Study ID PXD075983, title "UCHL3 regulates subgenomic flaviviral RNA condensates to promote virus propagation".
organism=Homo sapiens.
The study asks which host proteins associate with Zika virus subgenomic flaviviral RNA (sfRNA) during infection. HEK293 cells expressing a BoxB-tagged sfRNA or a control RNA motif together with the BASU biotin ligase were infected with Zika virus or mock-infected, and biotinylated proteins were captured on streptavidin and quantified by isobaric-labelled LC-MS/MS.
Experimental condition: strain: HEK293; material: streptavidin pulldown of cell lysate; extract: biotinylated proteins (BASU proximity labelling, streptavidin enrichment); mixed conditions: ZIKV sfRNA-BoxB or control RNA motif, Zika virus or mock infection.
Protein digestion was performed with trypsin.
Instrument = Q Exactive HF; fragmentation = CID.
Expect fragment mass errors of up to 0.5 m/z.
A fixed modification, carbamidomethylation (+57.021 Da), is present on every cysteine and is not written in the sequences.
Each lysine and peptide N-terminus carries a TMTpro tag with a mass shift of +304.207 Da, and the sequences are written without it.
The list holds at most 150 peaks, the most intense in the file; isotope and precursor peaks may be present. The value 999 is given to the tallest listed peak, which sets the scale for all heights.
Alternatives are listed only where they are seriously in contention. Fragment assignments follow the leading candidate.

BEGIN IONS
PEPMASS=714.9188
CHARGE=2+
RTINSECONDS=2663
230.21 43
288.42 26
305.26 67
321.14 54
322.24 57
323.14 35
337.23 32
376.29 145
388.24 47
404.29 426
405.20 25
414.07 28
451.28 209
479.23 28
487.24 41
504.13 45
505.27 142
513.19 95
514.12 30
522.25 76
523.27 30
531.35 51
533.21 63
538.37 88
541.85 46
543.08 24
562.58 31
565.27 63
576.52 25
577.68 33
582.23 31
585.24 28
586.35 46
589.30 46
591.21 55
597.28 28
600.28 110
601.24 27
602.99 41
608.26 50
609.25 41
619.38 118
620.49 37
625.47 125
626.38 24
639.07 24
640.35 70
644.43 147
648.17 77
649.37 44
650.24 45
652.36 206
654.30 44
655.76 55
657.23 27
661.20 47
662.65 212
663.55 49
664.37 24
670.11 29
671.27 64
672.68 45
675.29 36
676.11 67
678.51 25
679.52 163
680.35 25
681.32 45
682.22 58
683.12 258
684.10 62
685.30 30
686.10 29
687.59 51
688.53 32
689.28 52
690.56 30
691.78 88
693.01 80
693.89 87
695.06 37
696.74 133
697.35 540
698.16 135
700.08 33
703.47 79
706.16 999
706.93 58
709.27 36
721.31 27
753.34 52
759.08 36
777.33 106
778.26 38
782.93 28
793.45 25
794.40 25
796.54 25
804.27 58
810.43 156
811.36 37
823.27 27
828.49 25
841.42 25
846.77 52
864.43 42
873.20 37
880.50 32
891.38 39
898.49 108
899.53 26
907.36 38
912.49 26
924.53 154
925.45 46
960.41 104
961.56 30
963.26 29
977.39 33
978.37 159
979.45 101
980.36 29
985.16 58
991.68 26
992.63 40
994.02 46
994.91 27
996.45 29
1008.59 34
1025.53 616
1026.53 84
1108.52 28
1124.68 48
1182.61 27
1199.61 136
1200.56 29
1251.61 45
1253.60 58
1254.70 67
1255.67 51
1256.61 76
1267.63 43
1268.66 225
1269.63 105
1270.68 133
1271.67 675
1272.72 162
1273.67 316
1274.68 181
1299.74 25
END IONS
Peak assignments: a1 = 376.29, b1 = 404.29, b1 13C = 405.20, y1 = 451.28, b2-H2O = 487.24, b2 = 505.27, y7++ = 513.19, y2 = 565.27, b3 = 619.38, b3 13C = 620.49, y3 = 652.36, precursor-H2O++ = 706.16, y4 = 753.34, b5 = 777.33, b5 13C = 778.26, y5-NH3 = 793.45, y5 = 810.43, y5 13C = 811.36, b6 = 864.43, y6 = 924.53, y6 13C = 925.45, b7-H2O = 960.41, b7 = 978.37, b7 13C = 979.45, y7 = 1025.53, y7 13C = 1026.53
Rank 1: VTNGTSNK 99%
Modifications: only the fixed ones
Chemical formula: C48[13C]14H107N13[15N]4O20
Theoretical neutral mass: 1427.8229 Da
Mass error: +0.1 ppm
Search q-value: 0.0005
Protein match: BTB/POZ domain-containing protein 8 (BTBD8, Q5XKL5)
Order not shown by the fragments: none